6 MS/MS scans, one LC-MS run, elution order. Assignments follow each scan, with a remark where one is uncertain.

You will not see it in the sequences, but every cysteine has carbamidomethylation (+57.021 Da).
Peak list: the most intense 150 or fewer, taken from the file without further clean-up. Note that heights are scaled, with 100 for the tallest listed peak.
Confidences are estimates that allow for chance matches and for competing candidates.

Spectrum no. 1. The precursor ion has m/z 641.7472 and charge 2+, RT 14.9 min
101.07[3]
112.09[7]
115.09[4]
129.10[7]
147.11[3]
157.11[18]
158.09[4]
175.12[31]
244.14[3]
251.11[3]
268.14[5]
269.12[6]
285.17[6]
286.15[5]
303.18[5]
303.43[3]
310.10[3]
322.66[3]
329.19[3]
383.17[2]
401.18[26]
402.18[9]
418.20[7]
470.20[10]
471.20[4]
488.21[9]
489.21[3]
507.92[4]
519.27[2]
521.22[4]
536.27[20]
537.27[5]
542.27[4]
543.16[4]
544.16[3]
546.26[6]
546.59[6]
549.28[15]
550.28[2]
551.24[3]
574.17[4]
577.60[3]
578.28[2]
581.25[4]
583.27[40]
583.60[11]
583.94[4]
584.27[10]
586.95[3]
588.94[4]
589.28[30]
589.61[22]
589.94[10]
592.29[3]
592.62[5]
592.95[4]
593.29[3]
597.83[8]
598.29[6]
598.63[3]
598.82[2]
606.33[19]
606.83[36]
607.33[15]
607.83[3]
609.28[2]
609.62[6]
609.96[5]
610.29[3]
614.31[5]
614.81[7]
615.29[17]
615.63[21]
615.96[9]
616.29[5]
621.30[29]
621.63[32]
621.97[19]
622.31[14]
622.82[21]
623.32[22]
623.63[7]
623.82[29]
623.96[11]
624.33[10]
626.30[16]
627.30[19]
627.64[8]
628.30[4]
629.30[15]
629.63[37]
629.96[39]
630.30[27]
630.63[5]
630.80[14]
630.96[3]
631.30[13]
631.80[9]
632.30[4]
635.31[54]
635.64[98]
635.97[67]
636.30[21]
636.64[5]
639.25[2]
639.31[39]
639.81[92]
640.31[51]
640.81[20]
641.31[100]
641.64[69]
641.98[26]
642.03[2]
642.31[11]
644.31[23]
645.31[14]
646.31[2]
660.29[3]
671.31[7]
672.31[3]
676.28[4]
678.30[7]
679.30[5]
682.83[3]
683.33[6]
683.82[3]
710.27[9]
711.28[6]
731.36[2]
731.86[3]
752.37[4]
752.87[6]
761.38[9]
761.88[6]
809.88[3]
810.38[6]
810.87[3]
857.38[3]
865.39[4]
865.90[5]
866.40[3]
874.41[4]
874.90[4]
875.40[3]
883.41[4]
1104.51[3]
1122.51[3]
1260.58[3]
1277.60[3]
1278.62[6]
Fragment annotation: none made
Rank 1: none found
Measured neutral mass: 1281.480 Da

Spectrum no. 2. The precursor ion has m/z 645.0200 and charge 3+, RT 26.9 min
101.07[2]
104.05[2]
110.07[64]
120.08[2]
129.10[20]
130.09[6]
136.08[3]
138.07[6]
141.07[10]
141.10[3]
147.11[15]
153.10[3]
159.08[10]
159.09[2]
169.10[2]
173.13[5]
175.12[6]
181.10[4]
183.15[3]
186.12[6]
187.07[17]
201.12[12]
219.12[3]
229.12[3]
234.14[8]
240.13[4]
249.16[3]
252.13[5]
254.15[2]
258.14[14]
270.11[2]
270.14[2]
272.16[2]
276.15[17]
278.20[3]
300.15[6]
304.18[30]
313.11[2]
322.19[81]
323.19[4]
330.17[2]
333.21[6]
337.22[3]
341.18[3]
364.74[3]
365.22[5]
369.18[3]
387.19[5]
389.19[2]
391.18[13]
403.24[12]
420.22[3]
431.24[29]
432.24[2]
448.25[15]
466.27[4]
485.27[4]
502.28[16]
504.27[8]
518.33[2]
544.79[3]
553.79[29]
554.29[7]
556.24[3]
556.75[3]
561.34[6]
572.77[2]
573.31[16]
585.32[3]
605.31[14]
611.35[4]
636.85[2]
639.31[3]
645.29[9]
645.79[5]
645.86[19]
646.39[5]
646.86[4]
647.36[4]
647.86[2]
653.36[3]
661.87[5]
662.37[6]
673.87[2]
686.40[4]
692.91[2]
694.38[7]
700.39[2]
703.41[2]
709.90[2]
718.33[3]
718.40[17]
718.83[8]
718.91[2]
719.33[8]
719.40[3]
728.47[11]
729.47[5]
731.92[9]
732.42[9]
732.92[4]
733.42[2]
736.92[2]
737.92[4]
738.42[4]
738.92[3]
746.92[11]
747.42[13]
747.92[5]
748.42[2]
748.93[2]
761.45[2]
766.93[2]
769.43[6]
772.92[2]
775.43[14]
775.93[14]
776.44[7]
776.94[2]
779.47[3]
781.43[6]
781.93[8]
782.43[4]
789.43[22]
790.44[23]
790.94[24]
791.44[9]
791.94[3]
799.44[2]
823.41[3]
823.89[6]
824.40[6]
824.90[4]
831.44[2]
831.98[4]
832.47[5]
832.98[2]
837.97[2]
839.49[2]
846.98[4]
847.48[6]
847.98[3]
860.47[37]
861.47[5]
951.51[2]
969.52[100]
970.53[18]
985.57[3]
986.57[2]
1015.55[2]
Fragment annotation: none made
Rank 1: not identified
Measured neutral mass: 1932.038 Da

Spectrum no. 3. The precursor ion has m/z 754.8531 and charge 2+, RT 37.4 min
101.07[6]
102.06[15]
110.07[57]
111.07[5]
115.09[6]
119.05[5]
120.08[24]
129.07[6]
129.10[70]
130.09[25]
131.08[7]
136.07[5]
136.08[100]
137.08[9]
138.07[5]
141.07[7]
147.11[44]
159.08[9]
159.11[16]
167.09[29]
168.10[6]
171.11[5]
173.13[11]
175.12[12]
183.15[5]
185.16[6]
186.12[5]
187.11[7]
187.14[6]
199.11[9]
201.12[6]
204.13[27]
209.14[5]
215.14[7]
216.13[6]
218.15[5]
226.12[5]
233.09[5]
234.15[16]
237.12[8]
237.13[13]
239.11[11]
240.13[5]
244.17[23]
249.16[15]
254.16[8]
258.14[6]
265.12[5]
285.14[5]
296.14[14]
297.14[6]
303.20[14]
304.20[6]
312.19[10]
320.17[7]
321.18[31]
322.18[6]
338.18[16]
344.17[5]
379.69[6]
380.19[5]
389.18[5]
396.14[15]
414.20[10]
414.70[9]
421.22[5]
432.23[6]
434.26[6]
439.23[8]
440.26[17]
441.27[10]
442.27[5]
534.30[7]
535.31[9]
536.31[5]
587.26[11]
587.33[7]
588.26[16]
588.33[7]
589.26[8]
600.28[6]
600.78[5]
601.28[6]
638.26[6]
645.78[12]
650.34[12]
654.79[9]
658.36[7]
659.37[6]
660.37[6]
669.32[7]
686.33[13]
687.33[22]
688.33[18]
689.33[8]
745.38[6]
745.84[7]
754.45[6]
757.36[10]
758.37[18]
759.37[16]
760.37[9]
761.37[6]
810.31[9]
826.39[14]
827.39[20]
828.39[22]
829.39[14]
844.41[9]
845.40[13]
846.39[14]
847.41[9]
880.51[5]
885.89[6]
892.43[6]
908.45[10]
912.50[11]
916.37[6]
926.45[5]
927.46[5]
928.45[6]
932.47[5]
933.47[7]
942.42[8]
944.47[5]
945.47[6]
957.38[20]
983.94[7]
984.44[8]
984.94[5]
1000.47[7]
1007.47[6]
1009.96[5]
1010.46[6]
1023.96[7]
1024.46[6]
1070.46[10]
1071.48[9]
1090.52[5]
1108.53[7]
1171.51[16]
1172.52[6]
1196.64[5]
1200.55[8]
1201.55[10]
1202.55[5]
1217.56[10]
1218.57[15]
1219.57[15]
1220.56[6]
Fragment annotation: none made
Rank 1: unidentified
Measured neutral mass: 1507.692 Da

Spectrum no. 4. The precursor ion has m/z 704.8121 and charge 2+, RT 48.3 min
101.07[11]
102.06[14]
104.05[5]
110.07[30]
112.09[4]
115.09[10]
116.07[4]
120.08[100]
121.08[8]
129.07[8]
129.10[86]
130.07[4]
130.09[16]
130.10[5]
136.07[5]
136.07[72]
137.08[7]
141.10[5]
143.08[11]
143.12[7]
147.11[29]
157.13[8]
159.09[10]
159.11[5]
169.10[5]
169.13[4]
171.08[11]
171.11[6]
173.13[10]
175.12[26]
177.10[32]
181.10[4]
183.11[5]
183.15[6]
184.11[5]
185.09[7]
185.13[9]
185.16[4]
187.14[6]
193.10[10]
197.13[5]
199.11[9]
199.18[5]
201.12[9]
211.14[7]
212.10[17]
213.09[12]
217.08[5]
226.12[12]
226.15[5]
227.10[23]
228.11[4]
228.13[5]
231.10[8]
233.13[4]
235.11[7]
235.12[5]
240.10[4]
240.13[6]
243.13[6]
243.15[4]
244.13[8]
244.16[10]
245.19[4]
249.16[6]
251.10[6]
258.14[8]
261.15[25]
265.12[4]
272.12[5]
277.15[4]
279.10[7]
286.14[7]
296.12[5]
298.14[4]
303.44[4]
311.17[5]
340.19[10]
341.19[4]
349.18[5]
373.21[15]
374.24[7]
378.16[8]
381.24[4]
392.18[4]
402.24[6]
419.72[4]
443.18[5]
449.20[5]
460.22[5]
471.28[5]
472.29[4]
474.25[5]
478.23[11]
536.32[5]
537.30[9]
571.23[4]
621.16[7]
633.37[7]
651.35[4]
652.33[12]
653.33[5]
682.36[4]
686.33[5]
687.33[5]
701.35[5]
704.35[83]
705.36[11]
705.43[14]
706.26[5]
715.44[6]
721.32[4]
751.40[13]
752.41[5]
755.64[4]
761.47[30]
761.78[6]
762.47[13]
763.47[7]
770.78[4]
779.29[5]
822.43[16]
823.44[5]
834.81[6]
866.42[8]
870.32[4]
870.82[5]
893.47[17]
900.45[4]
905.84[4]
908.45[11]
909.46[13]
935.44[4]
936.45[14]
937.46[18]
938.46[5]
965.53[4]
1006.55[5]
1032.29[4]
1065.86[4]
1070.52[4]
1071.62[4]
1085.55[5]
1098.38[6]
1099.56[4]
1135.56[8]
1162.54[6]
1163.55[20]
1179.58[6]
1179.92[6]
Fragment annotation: none made
Rank 1: no peptide assigned
Measured neutral mass: 1407.610 Da

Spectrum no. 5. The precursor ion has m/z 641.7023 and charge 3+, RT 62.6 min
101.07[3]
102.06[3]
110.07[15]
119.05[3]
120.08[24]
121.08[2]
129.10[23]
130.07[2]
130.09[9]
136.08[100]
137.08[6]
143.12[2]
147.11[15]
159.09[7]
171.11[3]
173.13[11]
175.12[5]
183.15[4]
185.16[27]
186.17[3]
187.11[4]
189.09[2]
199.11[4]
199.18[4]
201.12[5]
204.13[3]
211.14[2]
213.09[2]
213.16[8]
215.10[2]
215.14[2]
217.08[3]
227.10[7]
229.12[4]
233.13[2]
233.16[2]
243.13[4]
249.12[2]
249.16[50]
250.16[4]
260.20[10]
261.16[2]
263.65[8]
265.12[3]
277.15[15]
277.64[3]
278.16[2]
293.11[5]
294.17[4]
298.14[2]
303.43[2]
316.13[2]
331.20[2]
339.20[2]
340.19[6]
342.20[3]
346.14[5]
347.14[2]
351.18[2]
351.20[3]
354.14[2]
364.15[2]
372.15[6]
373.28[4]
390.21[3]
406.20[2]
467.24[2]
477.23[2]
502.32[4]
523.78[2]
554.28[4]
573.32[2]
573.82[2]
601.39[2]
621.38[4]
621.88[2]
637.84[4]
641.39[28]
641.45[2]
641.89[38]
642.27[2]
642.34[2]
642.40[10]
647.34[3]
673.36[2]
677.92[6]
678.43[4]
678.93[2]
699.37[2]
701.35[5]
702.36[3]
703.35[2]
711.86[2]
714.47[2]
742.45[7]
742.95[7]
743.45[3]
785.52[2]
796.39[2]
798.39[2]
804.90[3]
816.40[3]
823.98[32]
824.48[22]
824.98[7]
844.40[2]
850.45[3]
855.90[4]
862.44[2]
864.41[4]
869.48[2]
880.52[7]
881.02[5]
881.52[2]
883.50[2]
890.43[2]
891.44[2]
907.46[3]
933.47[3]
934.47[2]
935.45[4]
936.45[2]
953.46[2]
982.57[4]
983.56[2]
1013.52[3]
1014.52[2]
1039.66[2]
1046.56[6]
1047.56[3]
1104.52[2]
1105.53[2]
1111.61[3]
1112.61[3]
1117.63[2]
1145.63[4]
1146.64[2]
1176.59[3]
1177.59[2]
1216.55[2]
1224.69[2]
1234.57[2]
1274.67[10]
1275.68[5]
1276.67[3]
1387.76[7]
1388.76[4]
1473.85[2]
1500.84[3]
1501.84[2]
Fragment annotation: none made
Rank 1: no peptide assigned
Measured neutral mass: 1922.085 Da

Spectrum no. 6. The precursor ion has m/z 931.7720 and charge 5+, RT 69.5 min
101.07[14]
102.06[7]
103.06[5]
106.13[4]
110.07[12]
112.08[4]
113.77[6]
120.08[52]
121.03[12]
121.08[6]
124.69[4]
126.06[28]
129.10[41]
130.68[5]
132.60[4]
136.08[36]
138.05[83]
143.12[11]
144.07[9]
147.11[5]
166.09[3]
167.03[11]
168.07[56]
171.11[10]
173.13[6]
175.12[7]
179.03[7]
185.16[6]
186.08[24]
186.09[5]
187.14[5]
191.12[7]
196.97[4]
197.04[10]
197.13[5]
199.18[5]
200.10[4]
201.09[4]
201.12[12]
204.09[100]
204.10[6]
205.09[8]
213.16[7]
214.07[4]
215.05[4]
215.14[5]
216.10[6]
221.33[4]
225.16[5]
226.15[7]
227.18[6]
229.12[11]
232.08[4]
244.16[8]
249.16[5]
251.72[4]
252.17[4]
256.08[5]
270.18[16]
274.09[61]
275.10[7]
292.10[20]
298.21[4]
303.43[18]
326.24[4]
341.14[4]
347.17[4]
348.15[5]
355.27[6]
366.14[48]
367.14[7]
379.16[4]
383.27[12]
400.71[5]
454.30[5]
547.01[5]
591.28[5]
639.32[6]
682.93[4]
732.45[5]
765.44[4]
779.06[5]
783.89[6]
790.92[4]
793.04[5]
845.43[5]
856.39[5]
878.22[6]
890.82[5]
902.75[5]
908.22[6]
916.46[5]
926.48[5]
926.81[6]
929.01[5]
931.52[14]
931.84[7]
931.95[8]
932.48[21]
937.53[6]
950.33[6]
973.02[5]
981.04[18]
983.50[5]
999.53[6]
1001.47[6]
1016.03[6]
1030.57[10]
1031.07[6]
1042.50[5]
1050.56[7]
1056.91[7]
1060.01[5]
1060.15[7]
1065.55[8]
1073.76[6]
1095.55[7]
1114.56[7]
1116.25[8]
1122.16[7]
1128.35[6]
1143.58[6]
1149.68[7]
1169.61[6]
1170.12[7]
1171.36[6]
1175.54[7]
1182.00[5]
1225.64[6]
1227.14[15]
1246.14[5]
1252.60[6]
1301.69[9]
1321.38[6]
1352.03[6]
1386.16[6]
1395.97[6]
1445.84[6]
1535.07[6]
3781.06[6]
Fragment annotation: none made
Rank 1: no reliable match
Measured neutral mass: 4653.824 Da

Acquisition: Species listed for the study: Homo sapiens and Mycobacterium tuberculosis H37Rv. Proof-of-concept study testing whether pulmonary tuberculosis can be diagnosed from exhaled breath condensate (EBC) by detecting Mycobacterium tuberculosis lipids, lipoarabinomannan and proteins. Label-free proteomics compared individual EBCs from smear-positive adult TB patients and culture- or smear-positive children with healthy adults, healthy children and adults with bacterial pneumonia, and followed some children during anti-TB treatment. Recorded for this sample: material: exhaled breath condensate; extract: total protein, trypsin digest. Proteins were cut into peptides with trypsin. Spectra were acquired on Q Exactive HF-X.